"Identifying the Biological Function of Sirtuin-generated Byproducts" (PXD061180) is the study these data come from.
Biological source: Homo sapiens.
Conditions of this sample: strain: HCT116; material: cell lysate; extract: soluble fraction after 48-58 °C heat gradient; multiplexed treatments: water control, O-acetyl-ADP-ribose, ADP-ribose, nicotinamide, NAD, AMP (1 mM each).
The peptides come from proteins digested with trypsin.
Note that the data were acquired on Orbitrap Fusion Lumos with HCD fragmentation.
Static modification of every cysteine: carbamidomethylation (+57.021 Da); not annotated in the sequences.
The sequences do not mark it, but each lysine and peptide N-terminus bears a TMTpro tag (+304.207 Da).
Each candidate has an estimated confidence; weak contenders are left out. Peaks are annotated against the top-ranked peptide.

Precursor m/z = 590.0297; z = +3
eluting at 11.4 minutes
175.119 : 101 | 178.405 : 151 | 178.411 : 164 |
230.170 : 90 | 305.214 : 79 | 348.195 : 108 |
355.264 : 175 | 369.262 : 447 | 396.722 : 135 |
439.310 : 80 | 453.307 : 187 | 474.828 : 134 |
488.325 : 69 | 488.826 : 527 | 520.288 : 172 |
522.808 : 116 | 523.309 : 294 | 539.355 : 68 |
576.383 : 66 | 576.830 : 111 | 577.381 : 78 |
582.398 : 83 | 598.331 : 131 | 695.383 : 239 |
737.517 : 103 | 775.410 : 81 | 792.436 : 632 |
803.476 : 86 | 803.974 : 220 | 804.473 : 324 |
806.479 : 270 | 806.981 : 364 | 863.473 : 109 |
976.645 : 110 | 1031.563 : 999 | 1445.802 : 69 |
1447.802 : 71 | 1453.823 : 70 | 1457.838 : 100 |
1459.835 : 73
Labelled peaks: 175.119 [y1], 598.331 [y6], 695.383 [y7], 348.195 [y7 2+], 792.436 [y8], 396.722 [y8 2+], 863.473 [y9], 1031.563 [y11], 737.517 [b1], 369.262 [b1 2+], 453.307 [b3 2+], 976.645 [b4], 488.826 [b4 2+], 775.410 [y8-NH3], 305.214 [cleaved tag]
ID: KPAAPPPSPAAR 0.99
PTMs: only the fixed ones
Calculated monoisotopic mass: 1767.0652 Da
Mass error: +1.2 ppm
Explained intensity: 53%
From protein: Centrosomal protein of 170 kDa protein B (CEP170B, Q9Y4F5)
Residues: 1081-1092
Protein's organism: Homo sapiens
Order taken from the database: P2-A3, P7-A11